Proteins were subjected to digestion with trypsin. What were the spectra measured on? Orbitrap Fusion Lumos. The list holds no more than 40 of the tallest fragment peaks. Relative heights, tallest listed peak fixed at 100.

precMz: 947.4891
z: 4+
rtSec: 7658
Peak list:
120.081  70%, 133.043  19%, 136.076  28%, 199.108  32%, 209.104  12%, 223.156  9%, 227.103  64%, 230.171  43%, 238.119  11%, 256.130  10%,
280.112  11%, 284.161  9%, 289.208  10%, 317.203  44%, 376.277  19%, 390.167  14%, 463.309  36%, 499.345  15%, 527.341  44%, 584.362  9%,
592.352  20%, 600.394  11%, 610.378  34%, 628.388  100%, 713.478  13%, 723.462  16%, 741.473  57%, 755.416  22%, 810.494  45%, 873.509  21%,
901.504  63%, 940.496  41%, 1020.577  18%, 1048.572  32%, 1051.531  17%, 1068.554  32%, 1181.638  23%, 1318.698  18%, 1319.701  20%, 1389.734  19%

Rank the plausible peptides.
[TMT6plex]-SPLTIC[Carbamidomethyl]FPEYTGPSAFTEAVAHIQGQYESK[TMT6plex]
Posterior probability: 0.99

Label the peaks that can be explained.
b4 = 628.388; immonium F = 120.081; PE internal = 227.103; b6 = 901.504; b5 = 741.473; b1 = 317.203; b3 = 527.341; tag ion = 230.171; y6 = 940.496; y2 = 463.309; b4-H2O = 610.378; y7 = 1068.554; PE-CO internal = 199.108; b7 = 1048.572; immonium Y = 136.076; y8 = 1181.638; y4 = 755.416; a6 = 873.509; y3 = 592.352; y9 M+1 = 1319.701; immonium C(cam) = 133.043; y1 = 376.277; y10 = 1389.734; y9 = 1318.698; a7 = 1020.577; y7-NH3 = 1051.531; b5-H2O = 723.462; a3 = 499.345; PEY internal = 390.167; a5 = 713.478; AH internal = 209.104; TGP-H2O internal = 238.119; a4 = 600.394; TGP internal = 256.130; a1 = 289.208; y2-H2O^2+ = 223.156

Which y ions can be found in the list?
y1, y2, y3, y4, y6, y7, y8, y9 and y10.